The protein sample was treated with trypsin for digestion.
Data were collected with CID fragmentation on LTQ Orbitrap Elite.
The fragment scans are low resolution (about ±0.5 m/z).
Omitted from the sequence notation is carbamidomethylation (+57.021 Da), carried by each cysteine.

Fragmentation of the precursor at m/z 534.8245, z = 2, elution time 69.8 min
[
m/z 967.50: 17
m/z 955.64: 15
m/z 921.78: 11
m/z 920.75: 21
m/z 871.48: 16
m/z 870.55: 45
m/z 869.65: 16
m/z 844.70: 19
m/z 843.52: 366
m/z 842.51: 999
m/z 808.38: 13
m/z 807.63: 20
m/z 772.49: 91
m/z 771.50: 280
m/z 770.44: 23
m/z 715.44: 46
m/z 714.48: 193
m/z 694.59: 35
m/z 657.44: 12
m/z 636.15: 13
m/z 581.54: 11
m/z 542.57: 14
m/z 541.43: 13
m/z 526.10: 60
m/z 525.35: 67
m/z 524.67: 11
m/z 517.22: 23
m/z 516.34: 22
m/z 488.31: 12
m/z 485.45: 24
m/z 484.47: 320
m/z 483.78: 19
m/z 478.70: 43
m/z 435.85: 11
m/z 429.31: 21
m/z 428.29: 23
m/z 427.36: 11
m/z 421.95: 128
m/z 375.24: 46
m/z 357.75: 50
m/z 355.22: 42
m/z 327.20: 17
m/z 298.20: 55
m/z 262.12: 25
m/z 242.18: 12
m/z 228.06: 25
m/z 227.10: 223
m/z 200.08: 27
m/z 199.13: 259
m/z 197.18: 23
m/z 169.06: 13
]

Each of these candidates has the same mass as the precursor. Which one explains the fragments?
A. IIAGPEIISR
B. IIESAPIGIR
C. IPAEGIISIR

Answer: A, IIAGPEIISR.

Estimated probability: 99%
Peak assignments:
y2 262.12
y3 375.24
y4 488.31
y6 714.48
y6²⁺ 357.75
y7 771.50
y8 842.51
y8²⁺ 421.95
b2 227.10
b3 298.20
b4 355.22
b7 694.59
a2 199.13
y6+i 715.44
y7+i 772.49
y8+i 843.52